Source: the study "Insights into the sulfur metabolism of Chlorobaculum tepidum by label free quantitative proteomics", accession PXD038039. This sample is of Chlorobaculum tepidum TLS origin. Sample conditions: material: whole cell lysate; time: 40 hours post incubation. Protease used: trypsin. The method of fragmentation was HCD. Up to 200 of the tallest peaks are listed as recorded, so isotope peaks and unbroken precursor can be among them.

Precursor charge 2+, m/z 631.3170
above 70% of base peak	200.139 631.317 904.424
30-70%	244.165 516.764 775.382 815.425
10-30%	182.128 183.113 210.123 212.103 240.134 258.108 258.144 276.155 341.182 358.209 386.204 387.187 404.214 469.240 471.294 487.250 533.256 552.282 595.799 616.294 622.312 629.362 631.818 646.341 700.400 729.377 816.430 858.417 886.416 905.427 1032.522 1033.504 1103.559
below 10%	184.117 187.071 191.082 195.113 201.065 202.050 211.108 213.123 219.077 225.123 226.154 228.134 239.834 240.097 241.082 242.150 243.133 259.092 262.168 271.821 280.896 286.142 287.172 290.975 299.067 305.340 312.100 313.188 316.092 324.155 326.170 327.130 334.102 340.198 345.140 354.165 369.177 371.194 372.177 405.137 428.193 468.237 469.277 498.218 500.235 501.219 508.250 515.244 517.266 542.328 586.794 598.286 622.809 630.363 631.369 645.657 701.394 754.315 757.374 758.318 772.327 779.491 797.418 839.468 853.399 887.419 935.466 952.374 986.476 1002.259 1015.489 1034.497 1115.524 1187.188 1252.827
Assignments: 200.139 int. AK, 212.103 b(3)-H2O+, 225.123 int. EI-H2O, 240.097 int. EQ-H2O, 241.082 int. EE-H2O, 243.133 int. EI, 258.108 int. EQ, 258.144 y(2)-H2O+, 259.092 int. EE, 276.155 y(2)+, 287.172 int. SAK, 340.198 b(4)-H2O+, 341.182 b(4)-NH3+, 354.165 int. EEI-H2O, 358.209 b(4)+, 371.194 int. IEQ, 372.177 int. EEI, 386.204 y(3)-H2O+, 387.187 y(3)-NH3+, 404.214 y(3)+, 469.240 b(5)-H2O+, 487.250 b(5)+, 500.235 int. EIEQ, 501.219 int. EEIE, 508.250 y(8)-NH3++, 515.244 y(4)-H2O+, 516.764 y(8)++, 517.266 y(8)++ M+1, 533.256 y(4)+, 552.282 y(9)++, 586.794 y(10)-H2O++, 595.799 y(10)++, 598.286 b(6)-H2O+, 616.294 b(6)+, 622.312 precursor-H2O++, 622.809 precursor-H2O++ M+1, 631.317 precursor++, 631.818 precursor++ M+1, 646.341 y(5)+, 729.377 b(7)+, 757.374 y(6)-H2O+, 775.382 y(6)+, 858.417 b(8)+, 886.416 y(7)-H2O+, 887.419 y(7)-H2O+ M+1, 904.424 y(7)+, 905.427 y(7)+ M+1, 986.476 b(9)+, 1015.489 y(8)-NH3+, 1032.522 y(8)+, 1103.559 y(9)+, 1115.524 b(10)+
Rank 1: ASAKEEIEQEK
P(correct): 99%
Molecular formula: C52H88N14O22
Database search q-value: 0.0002
Protein: ATP synthase subunit b (atpF, Q8KGE9)
Position in protein: 117-127
Organism: Chlorobaculum tepidum
Neutral mass: 1260.619 Da